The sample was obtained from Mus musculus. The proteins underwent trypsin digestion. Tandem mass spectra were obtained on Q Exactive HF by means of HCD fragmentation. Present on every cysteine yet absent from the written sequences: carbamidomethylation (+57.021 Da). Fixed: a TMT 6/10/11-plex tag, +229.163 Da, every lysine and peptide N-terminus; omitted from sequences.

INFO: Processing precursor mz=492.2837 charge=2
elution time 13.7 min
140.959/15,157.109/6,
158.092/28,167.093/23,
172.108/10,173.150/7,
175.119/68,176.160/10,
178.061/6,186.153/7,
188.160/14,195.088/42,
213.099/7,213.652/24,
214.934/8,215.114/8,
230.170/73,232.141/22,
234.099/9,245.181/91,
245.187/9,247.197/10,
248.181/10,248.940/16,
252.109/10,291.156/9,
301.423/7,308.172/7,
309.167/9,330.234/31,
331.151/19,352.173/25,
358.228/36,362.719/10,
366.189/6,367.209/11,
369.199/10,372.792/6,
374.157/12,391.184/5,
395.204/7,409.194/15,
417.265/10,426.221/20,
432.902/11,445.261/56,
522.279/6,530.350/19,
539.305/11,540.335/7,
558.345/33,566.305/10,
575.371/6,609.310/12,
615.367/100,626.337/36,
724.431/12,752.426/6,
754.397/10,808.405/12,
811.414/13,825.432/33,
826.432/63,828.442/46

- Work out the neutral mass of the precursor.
  The value is 982.553 Da, the product of (m/z − 1.00728) and 2.

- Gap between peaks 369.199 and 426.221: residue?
  The peaks are 57.022 apart, matching glycine (G) with residue mass 57.021.

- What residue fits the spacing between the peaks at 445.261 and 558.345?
  The step is 113.084; leucine or isoleucine (L/I) has residue mass 113.084 and matches it.

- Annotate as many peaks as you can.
  175.119 = y(1)+ +R; 232.141 = y(2)+ +G; 369.199 = y(3)+ +H; 426.221 = y(4)+ +G; 539.305 = y(5)+ +L; 626.337 = y(6)+ +S; 358.228 = b(1)+ +Q; 445.261 = b(2)+ +S; 558.345 = b(3)+ +L; 615.367 = b(4)+ +G; 752.426 = b(5)+ +H; 157.109 = y(1)-H2O+; 158.092 = y(1)-NH3+; 215.114 = y(2)-NH3+; 352.173 = y(3)-NH3+; 409.194 = y(4)-NH3+; 522.279 = y(5)-NH3+; 609.310 = y(6)-NH3+; 540.335 = b(3)-H2O+; 330.234 = a(1)+; 417.265 = a(2)+; 530.350 = a(3)+; 724.431 = a(5)+; 167.093 = int(GH-CO); 195.088 = int(GH); 252.109 = int(GHG); 308.172 = int(LGH); 395.204 = int(SLGH); 230.170 = tag ion

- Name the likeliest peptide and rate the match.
  QSLGHGR
Conf.: firm

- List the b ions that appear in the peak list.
  b1, b2, b3, b4 and b5.